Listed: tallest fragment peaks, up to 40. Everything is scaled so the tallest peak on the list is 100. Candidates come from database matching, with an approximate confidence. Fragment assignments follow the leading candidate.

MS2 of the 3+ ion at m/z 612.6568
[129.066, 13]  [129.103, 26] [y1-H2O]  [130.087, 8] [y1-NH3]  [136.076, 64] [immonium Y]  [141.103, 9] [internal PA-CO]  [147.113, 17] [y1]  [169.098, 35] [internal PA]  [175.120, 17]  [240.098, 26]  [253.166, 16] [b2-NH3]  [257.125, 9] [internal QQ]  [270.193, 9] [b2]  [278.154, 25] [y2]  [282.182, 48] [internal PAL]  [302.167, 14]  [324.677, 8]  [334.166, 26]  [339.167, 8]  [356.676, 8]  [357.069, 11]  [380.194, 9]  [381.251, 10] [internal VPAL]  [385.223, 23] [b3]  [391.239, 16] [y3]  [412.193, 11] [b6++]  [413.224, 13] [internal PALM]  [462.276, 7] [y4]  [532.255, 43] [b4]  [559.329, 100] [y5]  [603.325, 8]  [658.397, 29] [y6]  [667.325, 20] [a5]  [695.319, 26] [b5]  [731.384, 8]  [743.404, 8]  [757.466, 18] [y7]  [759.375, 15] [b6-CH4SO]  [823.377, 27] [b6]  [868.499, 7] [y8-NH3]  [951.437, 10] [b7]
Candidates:
#1 LRDM[Oxidation]YQQQVVPALMK (99%)
Molecular formula: C80H134N22O23S2; Precursor error: +2.8 ppm; Intensity explained: 80%; From protein: Large ribosomal subunit protein uL5 (rplE, A0A0K2G9J7); Taxon: Nitrospira moscoviensis

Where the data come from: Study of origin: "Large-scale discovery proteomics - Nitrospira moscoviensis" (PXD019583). Species: Nitrospira moscoviensis. Experimental condition: strain: M-1; genome: NZ_CP011801.1; material: cells; medium: NOB mineral salts medium with nitrite; setting: membrane bioreactor, steady state; extract: membrane protein fraction (DDM solubilised). The digestion used trypsin. Instrument of acquisition: Q Exactive.